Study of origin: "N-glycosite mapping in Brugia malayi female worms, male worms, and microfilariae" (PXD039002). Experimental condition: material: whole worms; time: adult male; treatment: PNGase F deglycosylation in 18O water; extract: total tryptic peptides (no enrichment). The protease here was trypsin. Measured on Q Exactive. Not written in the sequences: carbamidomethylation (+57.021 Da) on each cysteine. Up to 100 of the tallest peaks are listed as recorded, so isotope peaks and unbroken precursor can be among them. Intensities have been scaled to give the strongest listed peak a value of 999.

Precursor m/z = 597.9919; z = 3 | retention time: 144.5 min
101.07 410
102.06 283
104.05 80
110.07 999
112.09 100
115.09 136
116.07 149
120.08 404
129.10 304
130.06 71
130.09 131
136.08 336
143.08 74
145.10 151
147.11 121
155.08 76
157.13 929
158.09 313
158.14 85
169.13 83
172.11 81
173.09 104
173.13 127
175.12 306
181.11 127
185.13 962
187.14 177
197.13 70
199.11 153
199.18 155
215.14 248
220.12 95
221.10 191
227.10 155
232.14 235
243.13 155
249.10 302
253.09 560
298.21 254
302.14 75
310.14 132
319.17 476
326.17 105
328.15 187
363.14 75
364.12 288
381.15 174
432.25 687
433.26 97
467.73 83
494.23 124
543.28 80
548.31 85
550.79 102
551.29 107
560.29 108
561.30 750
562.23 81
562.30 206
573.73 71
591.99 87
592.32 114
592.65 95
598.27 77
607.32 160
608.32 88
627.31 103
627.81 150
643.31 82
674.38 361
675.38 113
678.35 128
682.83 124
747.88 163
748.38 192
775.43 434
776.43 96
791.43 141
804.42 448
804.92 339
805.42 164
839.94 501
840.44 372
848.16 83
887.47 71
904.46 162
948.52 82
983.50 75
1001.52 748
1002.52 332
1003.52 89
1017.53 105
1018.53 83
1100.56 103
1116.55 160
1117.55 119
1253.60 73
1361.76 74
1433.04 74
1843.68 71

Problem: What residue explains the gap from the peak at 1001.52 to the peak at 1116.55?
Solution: The gap comes to 115.03. The residue that fits is aspartate (D), residue mass 115.03.

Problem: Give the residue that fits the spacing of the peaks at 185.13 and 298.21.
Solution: That is a gap of 113.08, so it matches leucine or isoleucine (L/I) (residue mass 113.08).

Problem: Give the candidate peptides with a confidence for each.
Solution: IAIIQHDPETLEISGR
Probability correct: 0.99

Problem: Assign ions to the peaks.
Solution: 175.12 y1, 232.14 y2, 319.17 y3, 432.25 y4, 561.30 y5, 674.38 y6, 775.43 y7, 1001.52 y9, 1116.55 y10, 1253.60 y11, 627.31 y11++, 747.88 y13++, 804.42 y14++, 839.94 y15++, 560.29 y15+++, 185.13 b2, 298.21 b3, 791.43 b7, 1017.53 b9, 158.09 y1-NH3, 302.14 y3-NH3, 543.28 y5-H2O, 983.50 y9-H2O, 1100.56 b10-H2O, 550.79 b10-H2O++, 157.13 a2, 591.99 precursor-H2O+++, 592.32 precursor-NH3+++, 187.14 int TL-CO, 197.13 int TL-H2O, 199.11 int PE-CO, 215.14 int TL, 227.10 int PE, 243.13 int LE, 253.09 int HD, 310.14 int PET-H2O, 328.15 int PET, 381.15 int QHD, 494.23 int IQHD, 101.07 immonium Q, 102.06 immonium E, 110.07 immonium H, 112.09 immonium R-NH3, 158.14 a2 M+1, 433.26 y4 M+1, 551.29 b10-H2O++ M+1, 562.30 y5 M+1, 592.65 precursor-NH3+++ M+1, 627.81 y11++ M+1, 675.38 y6 M+1, 748.38 y13++ M+1, 776.43 y7 M+1, 804.92 y14++ M+1, 805.42 y14++ M+2, 840.44 y15++ M+1, 1002.52 y9 M+1, 1018.53 b9 M+1, 1117.55 y10 M+1